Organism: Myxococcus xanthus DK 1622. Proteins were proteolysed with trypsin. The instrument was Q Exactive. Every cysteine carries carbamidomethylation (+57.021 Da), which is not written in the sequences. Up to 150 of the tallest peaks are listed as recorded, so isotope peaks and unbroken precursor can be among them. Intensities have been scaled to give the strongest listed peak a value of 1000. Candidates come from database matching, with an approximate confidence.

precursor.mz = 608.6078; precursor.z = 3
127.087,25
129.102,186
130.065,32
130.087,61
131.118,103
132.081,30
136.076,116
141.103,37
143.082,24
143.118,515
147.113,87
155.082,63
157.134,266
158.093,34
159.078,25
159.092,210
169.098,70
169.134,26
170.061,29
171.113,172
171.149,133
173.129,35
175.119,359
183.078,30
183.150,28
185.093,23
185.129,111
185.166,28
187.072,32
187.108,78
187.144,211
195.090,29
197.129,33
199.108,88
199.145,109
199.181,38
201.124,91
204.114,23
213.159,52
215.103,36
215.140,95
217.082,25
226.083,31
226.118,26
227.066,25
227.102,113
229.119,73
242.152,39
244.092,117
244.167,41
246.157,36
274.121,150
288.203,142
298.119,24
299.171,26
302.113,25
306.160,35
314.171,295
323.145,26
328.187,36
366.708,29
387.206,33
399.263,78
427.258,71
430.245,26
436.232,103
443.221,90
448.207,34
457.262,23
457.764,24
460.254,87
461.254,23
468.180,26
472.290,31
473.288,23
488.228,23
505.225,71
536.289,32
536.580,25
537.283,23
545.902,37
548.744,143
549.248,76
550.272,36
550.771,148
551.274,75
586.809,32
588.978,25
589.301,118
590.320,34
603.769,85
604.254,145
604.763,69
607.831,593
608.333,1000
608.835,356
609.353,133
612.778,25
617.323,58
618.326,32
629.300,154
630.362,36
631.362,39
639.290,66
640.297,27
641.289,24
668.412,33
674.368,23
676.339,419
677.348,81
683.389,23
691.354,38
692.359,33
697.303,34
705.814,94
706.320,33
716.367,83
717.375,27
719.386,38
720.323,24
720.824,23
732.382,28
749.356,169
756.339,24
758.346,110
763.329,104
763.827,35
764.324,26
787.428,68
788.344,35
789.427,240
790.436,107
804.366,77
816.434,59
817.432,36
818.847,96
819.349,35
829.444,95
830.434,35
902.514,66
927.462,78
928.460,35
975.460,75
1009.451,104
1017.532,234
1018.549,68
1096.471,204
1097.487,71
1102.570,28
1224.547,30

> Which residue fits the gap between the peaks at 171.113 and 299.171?
A difference of 128.058 is observed; it matches glutamine (Q), residue mass 128.059.

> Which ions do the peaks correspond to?
y1 +R 175.12 | y2 +M 306.16 | y3 +H 443.22 | y4 +W 629.30 | y5 +E 758.35 | y6 2+ +H 448.21 | y8 +GG 1009.45 | y8 2+ 505.23 | y9 +S 1096.47 | y9 2+ 548.74 | y10 +Q 1224.55 | y10 2+ 612.78 | y11 2+ +W 705.81 | y12 2+ +D 763.33 | b2 +GL 171.11 | b3 +Q 299.17 | y1-NH3 158.09 | y10-H2O 2+ 603.77 | y10-NH3 2+ 604.25 | y11-NH3 2+ 697.30 | y13-NH3 2+ 818.85 | a2 143.12 | imm. W 159.09 | y9 2+ iso1 549.25 | y11 2+ iso1 706.32 | y12 2+ iso1 763.83 | y12 2+ iso2 764.32 | y13-NH3 2+ iso1 819.35

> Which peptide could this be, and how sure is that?
GLQDWQSGGHEWHMR
Confidence in the match: 99%
Runners-up: none close

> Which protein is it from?
Terpene synthase (MXAN_6247, Q1CYZ7), residues 319 to 333.

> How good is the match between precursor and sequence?
The error is +3.2 ppm relative to the theoretical m/z of 608.6059.